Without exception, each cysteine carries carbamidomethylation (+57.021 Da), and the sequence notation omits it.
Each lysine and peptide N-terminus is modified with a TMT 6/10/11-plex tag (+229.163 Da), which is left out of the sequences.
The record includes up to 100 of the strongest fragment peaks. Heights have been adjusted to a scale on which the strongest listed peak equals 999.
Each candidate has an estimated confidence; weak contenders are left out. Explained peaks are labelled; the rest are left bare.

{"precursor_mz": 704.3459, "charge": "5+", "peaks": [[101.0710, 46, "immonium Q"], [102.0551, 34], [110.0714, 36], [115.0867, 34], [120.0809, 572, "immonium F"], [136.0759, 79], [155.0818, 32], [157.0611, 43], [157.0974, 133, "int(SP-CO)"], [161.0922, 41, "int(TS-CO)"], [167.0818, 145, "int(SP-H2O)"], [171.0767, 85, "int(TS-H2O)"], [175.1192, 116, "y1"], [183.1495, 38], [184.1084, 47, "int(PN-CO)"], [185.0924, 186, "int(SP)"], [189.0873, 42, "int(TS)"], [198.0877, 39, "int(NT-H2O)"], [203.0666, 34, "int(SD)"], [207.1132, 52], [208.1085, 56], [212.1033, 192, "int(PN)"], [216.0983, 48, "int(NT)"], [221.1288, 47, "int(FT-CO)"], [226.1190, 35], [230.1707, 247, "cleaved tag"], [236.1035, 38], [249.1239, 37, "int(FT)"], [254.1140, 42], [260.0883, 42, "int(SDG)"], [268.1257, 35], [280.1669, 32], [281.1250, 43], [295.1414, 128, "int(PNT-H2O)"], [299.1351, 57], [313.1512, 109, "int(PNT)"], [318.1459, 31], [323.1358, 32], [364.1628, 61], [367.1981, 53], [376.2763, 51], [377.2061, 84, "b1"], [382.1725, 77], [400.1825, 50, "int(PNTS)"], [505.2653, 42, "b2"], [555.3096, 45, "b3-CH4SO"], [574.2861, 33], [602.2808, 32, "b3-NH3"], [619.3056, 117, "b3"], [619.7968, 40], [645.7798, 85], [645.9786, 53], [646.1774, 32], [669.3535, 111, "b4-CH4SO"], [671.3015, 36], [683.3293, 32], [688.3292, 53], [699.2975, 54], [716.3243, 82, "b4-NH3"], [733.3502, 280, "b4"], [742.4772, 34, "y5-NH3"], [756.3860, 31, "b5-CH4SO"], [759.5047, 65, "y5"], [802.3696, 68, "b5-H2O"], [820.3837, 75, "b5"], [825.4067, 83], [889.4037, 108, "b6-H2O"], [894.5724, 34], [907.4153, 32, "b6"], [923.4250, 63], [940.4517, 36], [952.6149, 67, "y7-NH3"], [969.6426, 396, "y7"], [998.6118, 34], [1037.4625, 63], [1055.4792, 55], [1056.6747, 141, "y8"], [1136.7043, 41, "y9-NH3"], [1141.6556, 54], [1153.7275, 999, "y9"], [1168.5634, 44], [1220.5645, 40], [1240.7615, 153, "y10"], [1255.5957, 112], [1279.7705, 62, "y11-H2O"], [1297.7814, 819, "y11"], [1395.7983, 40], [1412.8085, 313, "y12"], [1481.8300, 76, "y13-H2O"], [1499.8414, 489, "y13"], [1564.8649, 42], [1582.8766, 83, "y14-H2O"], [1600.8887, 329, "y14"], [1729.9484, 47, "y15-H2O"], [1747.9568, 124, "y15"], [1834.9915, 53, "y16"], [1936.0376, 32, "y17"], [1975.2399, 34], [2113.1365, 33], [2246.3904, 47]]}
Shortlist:
1. M(+15.99)QNNSSPSIS(+79.97)PNTSFTSDGSPSPLGGIKR | 0.65
2. M(+15.99)QNNSSPS(+79.97)ISPNTSFTSDGSPSPLGGIKR | 0.20
3. M(+15.99)QNNSS(+79.97)PSISPNTSFTSDGSPSPLGGIKR | 0.15
The peaks do not settle the modification site.
Protein: 5'-3' exoribonuclease 2 (XRN2, Q9H0D6) | Residues: 466-494 | Precursor neutral mass: 3516.693 Da

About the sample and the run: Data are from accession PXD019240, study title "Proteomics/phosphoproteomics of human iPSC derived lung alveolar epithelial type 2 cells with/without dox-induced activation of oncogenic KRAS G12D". Sampled organism(s): Homo sapiens. Sample conditions: strain: iPSC line with NKX2-1 GFP and SFTPC tdTomato reporters; material: iPSC-derived alveolar epithelial type 2 cells; genotype: doxycycline-inducible KRAS G12D in AAVS1; extract: phosphopeptide enrichment; tmt mix: doxycycline vs vehicle. Digestion was done with trypsin. Source instrument: Q Exactive HF-X. Peaks come from MaxQuant's processed lists, in which most multiply charged fragments are given as 1+.